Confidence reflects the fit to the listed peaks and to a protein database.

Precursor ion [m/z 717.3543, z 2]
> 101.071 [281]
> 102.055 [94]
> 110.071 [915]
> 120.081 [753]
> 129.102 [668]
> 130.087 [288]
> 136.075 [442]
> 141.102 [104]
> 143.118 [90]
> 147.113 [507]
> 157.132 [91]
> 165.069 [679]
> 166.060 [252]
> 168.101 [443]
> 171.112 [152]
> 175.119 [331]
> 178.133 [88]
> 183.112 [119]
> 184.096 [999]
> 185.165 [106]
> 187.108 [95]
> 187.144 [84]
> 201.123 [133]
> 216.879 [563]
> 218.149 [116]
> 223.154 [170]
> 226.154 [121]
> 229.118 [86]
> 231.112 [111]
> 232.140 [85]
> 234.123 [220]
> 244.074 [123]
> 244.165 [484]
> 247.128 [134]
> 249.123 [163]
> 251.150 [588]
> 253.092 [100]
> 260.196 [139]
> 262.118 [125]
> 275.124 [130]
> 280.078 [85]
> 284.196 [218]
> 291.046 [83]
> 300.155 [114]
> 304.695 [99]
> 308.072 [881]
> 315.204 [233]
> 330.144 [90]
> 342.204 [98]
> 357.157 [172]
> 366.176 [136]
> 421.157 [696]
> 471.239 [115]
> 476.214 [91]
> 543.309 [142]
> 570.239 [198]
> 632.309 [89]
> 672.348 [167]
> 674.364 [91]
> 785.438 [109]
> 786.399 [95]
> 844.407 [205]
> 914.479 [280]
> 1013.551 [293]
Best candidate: M[+15.9949]C[+57.0215]LVEIEK[+100.0160]APK
Confidence: confident, 99%
Mods: oxidation on M1, carbamidomethylation on C2 and succinylation on K8
Monoisotopic mass: 1432.6942 Da
Explained intensity: 34%
Backbone bonds with an ion: 9 of 10
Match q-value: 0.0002
From protein: NADH-ubiquinone oxidoreductase 75 kDa subunit, mitochondrial (Ndufs1, Q91VD9)
Position in protein: 77-87
Protein's organism: Mus musculus
Annotated peaks:
102.06 → Imm-E
129.10 → y(1)-H2O+
130.09 → y(1)-NH3+
147.11 → y(1)+
226.15 → y(2)-H2O+
244.07 → b(2)-CH4SO+
244.17 → y(2)+
280.08 → a(2)+
308.07 → b(2)+
315.20 → y(3)+
342.20 → internal LVE
357.16 → b(3)-CH4SO+
421.16 → b(3)+
543.31 → y(4)+
672.35 → y(5)+
785.44 → y(6)+
914.48 → y(7)+
1013.55 → y(8)+

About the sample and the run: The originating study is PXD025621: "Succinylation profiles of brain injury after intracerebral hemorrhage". This one is from Mus musculus. The study asks how lysine succinylation of brain proteins changes after intracerebral hemorrhage in mice. Hemorrhage was induced by collagenase injection into the left striatum, with saline-injected sham controls. Brain tissue was taken 3 days later for label-free quantitative succinylproteomics, with three biological replicates per group. Recorded for this sample: strain: C57BL/6; material: brain tissue; treatment: sham (saline injection); time: 3 days after surgery; extract: succinyllysine-enriched peptides. Digestion: trypsin. Instrument: Q Exactive HF; fragmentation: HCD.